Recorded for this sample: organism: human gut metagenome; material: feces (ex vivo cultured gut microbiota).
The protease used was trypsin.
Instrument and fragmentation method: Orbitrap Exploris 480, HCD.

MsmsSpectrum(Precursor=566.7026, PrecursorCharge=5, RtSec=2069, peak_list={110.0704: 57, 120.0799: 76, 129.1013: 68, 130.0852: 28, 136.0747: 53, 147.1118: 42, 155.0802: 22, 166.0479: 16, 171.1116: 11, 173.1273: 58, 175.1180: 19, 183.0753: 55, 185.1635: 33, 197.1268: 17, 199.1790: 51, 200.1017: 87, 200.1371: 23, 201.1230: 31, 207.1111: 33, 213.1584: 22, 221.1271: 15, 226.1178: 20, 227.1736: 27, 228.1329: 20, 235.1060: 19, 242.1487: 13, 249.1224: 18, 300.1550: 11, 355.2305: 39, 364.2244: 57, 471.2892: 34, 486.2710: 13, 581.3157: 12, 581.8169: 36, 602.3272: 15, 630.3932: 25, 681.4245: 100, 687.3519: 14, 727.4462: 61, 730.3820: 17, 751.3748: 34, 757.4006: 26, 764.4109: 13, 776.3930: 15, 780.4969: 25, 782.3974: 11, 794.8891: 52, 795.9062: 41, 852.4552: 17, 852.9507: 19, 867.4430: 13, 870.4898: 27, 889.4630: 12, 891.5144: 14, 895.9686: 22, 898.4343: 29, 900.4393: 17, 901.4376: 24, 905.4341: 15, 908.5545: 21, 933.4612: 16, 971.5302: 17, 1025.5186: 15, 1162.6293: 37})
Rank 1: AQAQGDKLNLSLGFSHPVVHQMPAGVK, probability 0.90
Theoretical neutral mass: 2828.4756 Da
Share of listed intensity explained: 37%
Measured neutral mass: 2828.477 Da
Order not fixed by the main ion series: A1-Q2, A3-L10, G13-H16, P17-V19, P23-V26
Annotation: 147.11 (y1), 471.29 (y5), 602.33 (y6), 730.38 (y7), 867.44 (y8), 1162.63 (y11), 581.82 (y11 2+), 795.91 (y15 2+), 852.46 (y16 2+), 895.97 (y17 2+), 200.10 (b2), 129.10 (y1-H2O), 130.09 (y1-NH3), 183.08 (b2-NH3), 226.12 (internal-PAG), 228.13 (internal-AGV), 110.07 (imm. H), 120.08 (imm. F), 852.95 (y16 2+ isotope)